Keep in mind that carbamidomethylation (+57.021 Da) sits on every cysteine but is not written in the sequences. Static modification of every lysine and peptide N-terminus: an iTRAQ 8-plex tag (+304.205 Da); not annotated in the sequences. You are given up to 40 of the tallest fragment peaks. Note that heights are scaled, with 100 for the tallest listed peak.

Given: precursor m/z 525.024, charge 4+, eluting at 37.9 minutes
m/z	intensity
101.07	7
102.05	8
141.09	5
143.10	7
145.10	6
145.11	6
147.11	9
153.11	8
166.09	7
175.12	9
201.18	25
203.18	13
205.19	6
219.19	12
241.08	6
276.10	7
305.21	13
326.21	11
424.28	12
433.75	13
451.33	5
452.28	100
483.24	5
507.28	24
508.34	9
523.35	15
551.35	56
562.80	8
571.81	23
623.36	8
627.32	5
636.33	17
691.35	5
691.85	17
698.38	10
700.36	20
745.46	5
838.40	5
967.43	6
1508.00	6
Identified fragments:
* 101.07 = Q immonium
* 102.05 = E immonium
* 276.10 = int M(ox)Q
* 305.21 = intact tag
* 424.28 = a1
* 433.75 = y5++
* 452.28 = b1
* 507.28 = y6++
* 508.34 = y2
* 523.35 = a2
* 551.35 = b2
* 562.80 = y7-H2O++
* 571.81 = y7++
* 623.36 = y3
* 627.32 = y8-H2O++
* 636.33 = y8++
* 691.35 = y9-H2O++
* 691.85 = y9-NH3++
* 698.38 = b3
* 700.36 = y9++
Ranking:
1. FVM(ox)QEEFSRDGK, 99%
Share of listed intensity explained: 70%; Protein: Protein disulfide-isomerase A3 (Pdia3, P11598); Protein positions: 336-347; Neutral mass: 2096.067 Da

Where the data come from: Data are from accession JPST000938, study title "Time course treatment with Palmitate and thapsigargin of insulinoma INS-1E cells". Source species: Rattus rattus. Experimental condition: material: INS-1E insulinoma cells; strain: INS-1E. Enzymatic digestion was performed using trypsin. Peptides were fragmented with HCD and the spectra were recorded on LTQ Orbitrap Velos.